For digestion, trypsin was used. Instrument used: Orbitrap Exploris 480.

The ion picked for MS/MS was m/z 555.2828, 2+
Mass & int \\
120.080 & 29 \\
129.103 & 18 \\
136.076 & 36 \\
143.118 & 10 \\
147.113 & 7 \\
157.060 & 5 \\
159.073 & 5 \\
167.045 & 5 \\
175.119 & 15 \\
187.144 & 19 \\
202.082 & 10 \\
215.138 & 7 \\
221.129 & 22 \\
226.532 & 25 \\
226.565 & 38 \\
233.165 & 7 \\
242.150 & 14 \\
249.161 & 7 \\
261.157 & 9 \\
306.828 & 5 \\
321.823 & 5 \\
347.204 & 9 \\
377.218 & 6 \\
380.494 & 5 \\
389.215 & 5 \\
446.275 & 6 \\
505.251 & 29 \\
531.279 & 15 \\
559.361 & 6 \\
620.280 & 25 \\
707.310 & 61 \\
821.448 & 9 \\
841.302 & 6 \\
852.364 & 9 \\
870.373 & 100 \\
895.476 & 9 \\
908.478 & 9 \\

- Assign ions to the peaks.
  175.119 → y1 +R
347.204 → y3 +TA
446.275 → y4 +V
559.361 → y5 +L
821.448 → y7 +DF
908.478 → y8 +S
202.082 → b2 +SN
120.080 → imm F

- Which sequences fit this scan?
  SNSDFLVTAR (99%)
Apparently also in the isolation window: AGIYSDSGWR/2 at m/z 556.26, with b3 242.150, y4 505.251, y5 620.280, y6 707.310, y7 870.373